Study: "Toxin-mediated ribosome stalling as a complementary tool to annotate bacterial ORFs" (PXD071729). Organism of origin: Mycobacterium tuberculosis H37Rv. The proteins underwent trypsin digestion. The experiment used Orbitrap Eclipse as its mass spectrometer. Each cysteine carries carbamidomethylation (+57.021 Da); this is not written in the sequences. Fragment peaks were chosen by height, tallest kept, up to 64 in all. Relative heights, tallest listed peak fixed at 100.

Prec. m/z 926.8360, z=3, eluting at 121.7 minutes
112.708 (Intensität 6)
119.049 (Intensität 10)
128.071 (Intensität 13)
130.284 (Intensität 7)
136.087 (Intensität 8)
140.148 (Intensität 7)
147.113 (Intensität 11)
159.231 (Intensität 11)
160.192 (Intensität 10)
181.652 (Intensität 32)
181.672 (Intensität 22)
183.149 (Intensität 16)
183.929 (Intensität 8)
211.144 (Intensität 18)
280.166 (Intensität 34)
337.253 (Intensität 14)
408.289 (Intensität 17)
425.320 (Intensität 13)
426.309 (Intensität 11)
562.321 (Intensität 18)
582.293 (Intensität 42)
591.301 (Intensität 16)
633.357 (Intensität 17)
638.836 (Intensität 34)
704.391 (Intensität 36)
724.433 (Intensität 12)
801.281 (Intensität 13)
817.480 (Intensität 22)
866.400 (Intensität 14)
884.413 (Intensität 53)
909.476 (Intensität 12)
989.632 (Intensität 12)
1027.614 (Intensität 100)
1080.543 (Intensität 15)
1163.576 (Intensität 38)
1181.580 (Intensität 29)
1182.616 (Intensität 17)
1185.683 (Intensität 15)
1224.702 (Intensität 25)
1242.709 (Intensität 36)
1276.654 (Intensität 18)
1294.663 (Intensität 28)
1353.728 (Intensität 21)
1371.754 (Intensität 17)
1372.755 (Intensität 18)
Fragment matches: {"y1": 147.113, "a2": 183.149, "b2": 211.144, "y5": 562.321, "y6": 633.357, "y7": 704.391, "y8": 817.480, "b8-18": 866.400, "b8": 884.413, "y10": 1027.614, "b10": 1080.543, "b11-18": 1163.576, "b11": 1181.580, "y12": 1185.683, "y13-18": 1224.702, "y13": 1242.709, "b12-18": 1276.654, "b12": 1294.663, "y14-18": 1353.728, "y14": 1371.754, "y14 iso1": 1372.755}
Putative IDs:
#1 LPVGDDWTPVTLLEGGTPLIAATNLSK | near certain, 99%
PTMs: none
Formula: C126H204N30O40
Precursor error: +0.4 ppm
Share of listed intensity explained: 60%
Backbone bonds with an ion: 14 of 26
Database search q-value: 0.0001
Source protein: Threonine synthase (thrC, P9WG59)
Residues: 23-49
Precursor neutral mass: 2777.486 Da